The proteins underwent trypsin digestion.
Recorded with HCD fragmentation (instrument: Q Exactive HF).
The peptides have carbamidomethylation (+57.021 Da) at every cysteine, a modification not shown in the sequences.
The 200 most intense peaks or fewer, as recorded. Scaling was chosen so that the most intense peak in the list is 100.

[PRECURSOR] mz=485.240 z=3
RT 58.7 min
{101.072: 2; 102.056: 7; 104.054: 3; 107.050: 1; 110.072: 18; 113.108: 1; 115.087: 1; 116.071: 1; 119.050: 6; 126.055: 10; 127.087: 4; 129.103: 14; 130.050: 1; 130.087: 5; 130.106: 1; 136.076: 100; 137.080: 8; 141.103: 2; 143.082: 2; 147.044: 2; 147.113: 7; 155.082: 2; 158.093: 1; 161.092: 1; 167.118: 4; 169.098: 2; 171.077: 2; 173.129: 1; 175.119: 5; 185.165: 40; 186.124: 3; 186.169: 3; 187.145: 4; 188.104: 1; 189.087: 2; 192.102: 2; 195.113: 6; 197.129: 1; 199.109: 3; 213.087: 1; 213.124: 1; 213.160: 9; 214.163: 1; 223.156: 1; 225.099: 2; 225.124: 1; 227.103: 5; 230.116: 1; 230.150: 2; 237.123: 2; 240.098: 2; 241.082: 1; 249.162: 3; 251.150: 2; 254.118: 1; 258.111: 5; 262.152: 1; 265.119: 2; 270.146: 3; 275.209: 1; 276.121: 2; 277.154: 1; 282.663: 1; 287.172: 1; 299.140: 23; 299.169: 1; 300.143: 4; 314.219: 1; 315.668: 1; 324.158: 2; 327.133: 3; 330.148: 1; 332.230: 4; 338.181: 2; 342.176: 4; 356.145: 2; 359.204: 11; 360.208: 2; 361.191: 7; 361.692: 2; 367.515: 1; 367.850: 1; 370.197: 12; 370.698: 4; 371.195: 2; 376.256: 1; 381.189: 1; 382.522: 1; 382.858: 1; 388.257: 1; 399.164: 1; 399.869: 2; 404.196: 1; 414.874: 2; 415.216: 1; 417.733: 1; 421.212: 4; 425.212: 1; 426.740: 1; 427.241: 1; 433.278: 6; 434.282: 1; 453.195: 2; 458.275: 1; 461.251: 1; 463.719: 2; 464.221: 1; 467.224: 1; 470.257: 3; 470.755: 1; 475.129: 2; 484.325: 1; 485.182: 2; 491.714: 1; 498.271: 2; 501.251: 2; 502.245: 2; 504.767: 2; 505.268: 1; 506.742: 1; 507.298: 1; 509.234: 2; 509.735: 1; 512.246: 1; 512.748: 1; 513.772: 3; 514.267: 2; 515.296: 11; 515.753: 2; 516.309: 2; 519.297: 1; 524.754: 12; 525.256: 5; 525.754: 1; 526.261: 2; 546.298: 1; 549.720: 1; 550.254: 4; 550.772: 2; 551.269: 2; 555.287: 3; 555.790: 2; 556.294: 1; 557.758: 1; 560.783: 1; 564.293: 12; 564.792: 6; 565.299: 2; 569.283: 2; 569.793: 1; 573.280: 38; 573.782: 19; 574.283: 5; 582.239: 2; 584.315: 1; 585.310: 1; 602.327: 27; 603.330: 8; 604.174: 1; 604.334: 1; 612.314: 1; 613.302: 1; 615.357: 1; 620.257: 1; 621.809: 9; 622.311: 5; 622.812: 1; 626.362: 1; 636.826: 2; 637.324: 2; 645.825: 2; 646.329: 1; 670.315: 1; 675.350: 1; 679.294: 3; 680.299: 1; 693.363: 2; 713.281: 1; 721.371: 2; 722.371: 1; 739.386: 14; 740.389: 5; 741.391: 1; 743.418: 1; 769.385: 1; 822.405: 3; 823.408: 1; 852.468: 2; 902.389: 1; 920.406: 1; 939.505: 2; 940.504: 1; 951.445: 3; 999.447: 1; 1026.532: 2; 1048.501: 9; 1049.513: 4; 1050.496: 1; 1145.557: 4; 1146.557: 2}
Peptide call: YYTSSLHSGVPSR (very high)
PTMs: none | Formula: C64H96N18O21 | Calculated mass: 1452.6997 Da | Matched intensity: 47% | Bond coverage: 12 of 12 | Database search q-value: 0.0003 | Residues whose order the peaks leave open: none
Matched peaks:
| m/z | ion |
|---|---|
| 110.072 | immonium H |
| 136.076 | immonium Y |
| 137.080 | immonium Y+i |
| 158.093 | y(1)-NH3 |
| 161.092 | internal-TS-CO |
| 171.077 | internal-TS-H2O |
| 175.119 | y(1) |
| 189.087 | internal-TS |
| 197.129 | internal-VP |
| 223.156 | internal-LH-CO |
| 225.099 | internal-HS |
| 237.123 | internal-YT-CO |
| 251.150 | internal-LH |
| 258.111 | internal-TSS-H2O |
| 262.152 | y(2) |
| 265.119 | internal-YT |
| 276.121 | internal-TSS |
| 299.140 | a(2) |
| 300.143 | a(2)+i |
| 327.133 | b(2) |
| 338.181 | internal-SLH |
| 342.176 | y(3)-NH3 |
| 359.204 | y(3) |
| 360.208 | y(3)+i |
| 361.191 | y(7)-H2O^2 |
| 361.692 | y(7)-H2O^2+i |
| 370.197 | y(7)^2 |
| 370.698 | y(7)^2+i |
| 381.189 | internal-HSGV |
| 417.733 | y(8)-H2O^2 |
| 425.212 | internal-SSLH |
| 426.740 | y(8)^2 |
| 427.241 | y(8)^2+i |
| 458.275 | y(4) |
| 461.251 | y(9)-H2O^2 |
| 470.257 | y(9)^2 |
| 470.755 | y(9)^2+i |
| 498.271 | y(5)-NH3 |
| 504.767 | y(10)-H2O^2 |
| 505.268 | y(10)-H2O^2+i |
| 513.772 | y(10)^2 |
| 515.296 | y(5) |
| 555.287 | y(11)-H2O^2 |
| 555.790 | y(11)-H2O^2+i |
| 556.294 | y(11)-H2O^2+2i |
| 564.293 | y(11)^2 |
| 564.792 | y(11)^2+i |
| 565.299 | y(11)^2+2i |
| 584.315 | y(6)-H2O |
| 602.327 | y(6) |
| 603.330 | y(6)+i |
| 604.334 | y(6)+2i |
| 636.826 | y(12)-H2O^2 |
| 637.324 | y(12)-H2O^2+i |
| 645.825 | y(12)^2 |
| 646.329 | y(12)^2+i |
| 721.371 | y(7)-H2O |
| 722.371 | y(7)-H2O+i |
| 739.386 | y(7) |
| 740.389 | y(7)+i |
| 741.391 | y(7)+2i |
| 852.468 | y(8) |
| 939.505 | y(9) |
| 940.504 | y(9)+i |
| 1026.532 | y(10) |